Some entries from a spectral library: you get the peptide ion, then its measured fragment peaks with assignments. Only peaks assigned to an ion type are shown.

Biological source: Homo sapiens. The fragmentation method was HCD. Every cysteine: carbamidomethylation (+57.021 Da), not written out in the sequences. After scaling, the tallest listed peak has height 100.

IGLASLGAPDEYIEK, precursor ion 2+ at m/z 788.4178
102.055;7 (imm E)
129.102;30 (y1-H2O)
130.086;18 (y1-NH3)
136.076;22 (imm Y)
143.118;13 (a2)
147.113;27 (y1)
159.076;7 (internal AS)
171.113;29 (b2)
173.129;13 (internal SL-CO)
201.123;10 (internal SL)
213.087;9 (internal PD)
242.150;18 (internal GLA)
258.144;19 (y2-H2O)
276.155;11 (y2)
284.196;47 (b3)
327.240;12 (a4)
329.181;16 (internal GLAS)
342.129;21 (internal PDE)
355.235;9 (b4)
389.239;11 (y3)
414.272;11 (a5)
424.255;23 (b5-H2O)
442.267;14 (b5)
505.191;19 (internal PDEY)
537.340;7 (b6-H2O)
552.307;16 (y4)
618.273;11 (internal PDEYI)
681.346;17 (y5)
779.903;7 (precursor-NH3^2+)
893.424;81 (y7)
964.463;23 (y8)
1021.484;100 (y9)
1134.571;26 (y10)
1221.596;39 (y11)
1292.639;17 (y12)
Probability correct: 99%

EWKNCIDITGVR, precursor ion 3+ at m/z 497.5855
133.043;36 (imm C(cam))
158.092;10 (y1-NH3)
159.091;27 (imm W)
175.119;52 (y1)
274.187;10 (y2)
288.133;7 (a2)
298.119;7 (b2-H2O)
314.182;8 (y3-NH3)
331.208;50 (y3)
350.648;7 (b5-H2O^2+)
415.228;8 (y4-NH3)
426.213;11 (b3-H2O)
432.256;99 (y4)
540.255;16 (b4-H2O)
545.340;62 (y5)
642.351;8 (y6-H2O)
660.366;100 (y6)
700.285;34 (b5-H2O)
701.275;9 (b5-NH3)
928.393;13 (b7-H2O)
Probability correct: 99%

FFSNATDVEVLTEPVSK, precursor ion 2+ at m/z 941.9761
102.056;6 (imm E)
120.081;100 (imm F)
129.102;47 (y1-H2O)
130.086;19 (y1-NH3)
147.112;26 (y1)
202.082;5 (internal SN)
215.139;8 (internal LT)
234.145;10 (y2)
267.149;32 (a2)
295.144;18 (b2)
430.266;50 (y4)
559.314;5 (y5)
567.252;6 (b5)
660.353;19 (y6)
773.432;20 (y7)
872.500;19 (y8)
933.452;6 (precursor-NH3^2+)
1001.545;23 (y9)
1100.599;18 (y10)
1215.631;17 (y11)
1316.681;22 (y12)
1317.679;24 (y12 isotope)
Probability correct: 99%

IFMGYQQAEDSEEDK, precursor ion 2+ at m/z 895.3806
120.081;56 (imm F)
129.102;11 (y1-H2O)
130.086;9 (y1-NH3)
136.076;31 (imm Y)
147.113;30 (y1)
233.165;92 (a2)
261.159;100 (b2)
262.138;10 (y2)
607.255;34 (y5)
722.277;30 (y6)
851.327;29 (y7)
922.369;58 (y8)
1033.402;12 (y9-NH3)
1050.423;51 (y9)
1161.448;17 (y10-NH3)
1178.490;17 (y10)
1341.543;11 (y11)
1398.567;56 (y12)
1529.589;18 (y13)
Probability correct: 99%